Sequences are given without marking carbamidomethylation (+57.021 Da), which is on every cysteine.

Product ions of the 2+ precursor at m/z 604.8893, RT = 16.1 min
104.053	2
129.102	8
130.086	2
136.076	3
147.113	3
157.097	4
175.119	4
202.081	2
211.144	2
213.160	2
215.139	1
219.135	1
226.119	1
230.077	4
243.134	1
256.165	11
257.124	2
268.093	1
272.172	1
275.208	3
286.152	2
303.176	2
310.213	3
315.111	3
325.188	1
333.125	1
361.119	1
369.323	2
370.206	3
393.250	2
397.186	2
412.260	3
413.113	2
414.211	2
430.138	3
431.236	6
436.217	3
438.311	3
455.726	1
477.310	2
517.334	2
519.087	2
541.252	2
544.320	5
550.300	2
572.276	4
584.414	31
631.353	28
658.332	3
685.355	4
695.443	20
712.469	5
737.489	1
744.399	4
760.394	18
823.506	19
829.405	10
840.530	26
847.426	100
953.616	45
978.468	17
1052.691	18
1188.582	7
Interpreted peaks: 147.11 y1, 275.21 y2, 584.41 y5, 712.47 y6, 840.53 y7, 953.62 y8, 477.31 y8^2, 1052.69 y9, 157.10 b2, 256.17 b3, 130.09 y1-NH3, 695.44 y6-NH3, 823.51 y7-NH3, 412.26 y7-NH3^2, 129.10 a2, 213.16 VL internal, 226.12 QP internal, 257.12 QQ internal, 310.21 PVL internal, 325.19 QPV internal, 370.21 LQQ internal, 438.31 PVLK internal
Candidate: GVVLQQPVLKK, 99%
Modifications: none | Monoisotopic mass: 1207.7652 Da | Precursor mass error: -1.0 ppm | Bond coverage: 7 of 10 | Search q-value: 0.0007 | From protein: Cytochrome b6-f complex subunit petO, chloroplastic (PETO, Q9LLC6) | Termini: one end was not made by the enzyme

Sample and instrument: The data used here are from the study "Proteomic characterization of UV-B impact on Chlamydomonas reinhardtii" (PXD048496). The sample was taken from Chlamydomonas reinhardtii. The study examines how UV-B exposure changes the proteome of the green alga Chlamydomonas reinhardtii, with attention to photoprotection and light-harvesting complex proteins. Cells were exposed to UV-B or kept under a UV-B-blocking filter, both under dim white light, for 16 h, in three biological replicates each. Sample conditions: material: cells, membrane-enriched pellet; treatment: UV-B; time: 16 h; medium: High Salt Medium. Digestion of the proteins employed trypsin. The instrument was Q Exactive HF.